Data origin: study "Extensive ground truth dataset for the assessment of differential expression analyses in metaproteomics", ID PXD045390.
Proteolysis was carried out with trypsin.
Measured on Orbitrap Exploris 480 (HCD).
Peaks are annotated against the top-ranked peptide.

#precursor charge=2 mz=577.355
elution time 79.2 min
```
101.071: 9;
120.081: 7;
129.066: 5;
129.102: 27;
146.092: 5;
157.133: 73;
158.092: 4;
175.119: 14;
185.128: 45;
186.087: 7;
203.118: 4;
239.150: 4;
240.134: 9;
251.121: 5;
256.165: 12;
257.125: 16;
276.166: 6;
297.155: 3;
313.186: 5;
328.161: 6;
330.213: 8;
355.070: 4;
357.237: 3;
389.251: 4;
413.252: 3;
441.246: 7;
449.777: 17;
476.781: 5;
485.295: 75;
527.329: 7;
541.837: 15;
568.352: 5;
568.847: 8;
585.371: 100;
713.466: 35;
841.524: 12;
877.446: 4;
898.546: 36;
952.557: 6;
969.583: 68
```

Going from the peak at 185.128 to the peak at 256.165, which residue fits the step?
Difference 71.037, in line with alanine (A) (residue mass 71.037).

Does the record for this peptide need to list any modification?
None.

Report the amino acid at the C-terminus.
R (arginine).

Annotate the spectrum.
175.119 = y1, 276.166 = y2, 389.251 = y3, 585.371 = y5, 713.466 = y6, 357.237 = y6(2+), 841.524 = y7, 898.546 = y8, 449.777 = y8(2+), 969.583 = y9, 485.295 = y9(2+), 541.837 = y10(2+), 185.128 = b2, 256.165 = b3, 313.186 = b4, 441.246 = b5, 158.092 = y1-NH3, 952.557 = y9-NH3, 476.781 = y9-NH3(2+), 157.133 = a2, 413.252 = a5, 568.352 = p-H2O(2+), 568.847 = p-NH3(2+), 129.066 = int AG, 186.087 = int GQ, 257.125 = int AGQ, 101.071 = Imm-Q

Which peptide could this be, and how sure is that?
- AIAGQKPVITR	99%

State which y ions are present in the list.
y1, y2, y3, y5, y6, y7, y8, y9 and y10.

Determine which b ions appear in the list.
b2, b3, b4 and b5.

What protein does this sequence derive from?
Large ribosomal subunit protein uL5 (rplE, Q1MIC9, Rhizobium johnstonii), residues 65 to 75 (shared; other genes: 1).

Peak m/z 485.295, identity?
Assignment for m/z 485.295: y9(2+), i.e. the last 9 residues (AGQKPVITR), charge 2+.